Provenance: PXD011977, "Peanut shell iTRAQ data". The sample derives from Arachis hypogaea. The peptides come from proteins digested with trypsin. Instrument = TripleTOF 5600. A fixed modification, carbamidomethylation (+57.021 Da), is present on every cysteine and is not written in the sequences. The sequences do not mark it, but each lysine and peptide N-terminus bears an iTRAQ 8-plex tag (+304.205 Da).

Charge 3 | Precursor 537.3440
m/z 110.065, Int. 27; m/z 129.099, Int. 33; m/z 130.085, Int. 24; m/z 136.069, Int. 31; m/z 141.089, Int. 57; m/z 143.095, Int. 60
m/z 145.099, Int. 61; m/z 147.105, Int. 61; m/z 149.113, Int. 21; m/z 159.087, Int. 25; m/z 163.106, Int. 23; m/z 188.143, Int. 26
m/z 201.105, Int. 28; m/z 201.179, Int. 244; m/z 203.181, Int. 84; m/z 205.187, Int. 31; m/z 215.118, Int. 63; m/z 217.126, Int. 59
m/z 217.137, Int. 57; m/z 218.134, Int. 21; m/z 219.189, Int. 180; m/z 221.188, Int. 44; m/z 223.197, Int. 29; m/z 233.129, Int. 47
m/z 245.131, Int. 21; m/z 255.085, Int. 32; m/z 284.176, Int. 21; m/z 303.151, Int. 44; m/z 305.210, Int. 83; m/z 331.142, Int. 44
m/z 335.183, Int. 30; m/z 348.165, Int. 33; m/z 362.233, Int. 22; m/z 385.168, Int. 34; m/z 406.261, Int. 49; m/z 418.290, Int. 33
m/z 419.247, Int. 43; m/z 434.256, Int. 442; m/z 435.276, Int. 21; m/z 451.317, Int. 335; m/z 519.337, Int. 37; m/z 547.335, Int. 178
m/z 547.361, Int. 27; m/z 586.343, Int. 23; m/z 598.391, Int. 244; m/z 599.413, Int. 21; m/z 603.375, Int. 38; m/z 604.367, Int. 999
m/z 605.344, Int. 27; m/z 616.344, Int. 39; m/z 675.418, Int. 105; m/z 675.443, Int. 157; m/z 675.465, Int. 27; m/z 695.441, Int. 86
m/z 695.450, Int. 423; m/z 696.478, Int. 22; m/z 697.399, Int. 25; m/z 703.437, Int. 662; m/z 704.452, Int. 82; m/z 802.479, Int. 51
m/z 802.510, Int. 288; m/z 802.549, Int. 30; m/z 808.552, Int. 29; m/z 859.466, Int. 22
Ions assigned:
internal PF-CO	217.14
internal PF	245.13
a1	406.26
b1	434.26
y1	451.32
a2	519.34
b2	547.34
b3-H2O	586.34
y2	598.39
b3	604.37
y3	695.44
b4	703.44
b5	802.51
Ranking:
1. ELGVVLPFK	almost certain, 99%
PTMs: only the fixed ones
Chemical formula: C63[13C]14H128N16[15N]2O18
Mass error: +2.3 ppm